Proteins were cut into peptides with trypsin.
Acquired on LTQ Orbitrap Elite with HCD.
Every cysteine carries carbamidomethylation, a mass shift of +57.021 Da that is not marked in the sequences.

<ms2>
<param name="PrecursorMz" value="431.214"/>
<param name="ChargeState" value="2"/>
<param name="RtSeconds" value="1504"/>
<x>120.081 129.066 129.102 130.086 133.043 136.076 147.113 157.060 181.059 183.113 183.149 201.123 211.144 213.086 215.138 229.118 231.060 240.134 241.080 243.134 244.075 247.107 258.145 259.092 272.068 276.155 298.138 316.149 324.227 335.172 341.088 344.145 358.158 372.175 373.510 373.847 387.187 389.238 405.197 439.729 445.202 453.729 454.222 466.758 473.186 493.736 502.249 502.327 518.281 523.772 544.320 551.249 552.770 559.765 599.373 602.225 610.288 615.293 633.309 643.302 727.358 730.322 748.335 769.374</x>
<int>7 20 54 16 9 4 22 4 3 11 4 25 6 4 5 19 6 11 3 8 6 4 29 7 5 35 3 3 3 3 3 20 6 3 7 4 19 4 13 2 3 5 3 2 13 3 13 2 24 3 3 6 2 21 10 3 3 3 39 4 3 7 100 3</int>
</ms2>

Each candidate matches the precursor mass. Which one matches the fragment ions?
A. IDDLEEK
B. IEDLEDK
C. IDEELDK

Option A, IDDLEEK. Count of matched b and y ions: 8 for A, 4 for B and 5 for C.

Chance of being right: 99%
Fragment assignments: [(147.113, "y1"), (276.155, "y2"), (405.197, "y3"), (518.281, "y4"), (633.309, "y5"), (748.335, "y6"), (229.118, "b2"), (344.145, "b3"), (129.102, "y1-H2O"), (130.086, "y1-NH3"), (258.145, "y2-H2O"), (387.187, "y3-H2O"), (615.293, "y5-H2O"), (730.322, "y6-H2O"), (201.123, "a2"), (316.149, "a3"), (215.138, "int LE-CO"), (231.060, "int DD"), (241.080, "int EE-H2O"), (243.134, "int LE"), (259.092, "int EE"), (358.158, "int DLE"), (372.175, "int LEE"), (473.186, "int DDLE")]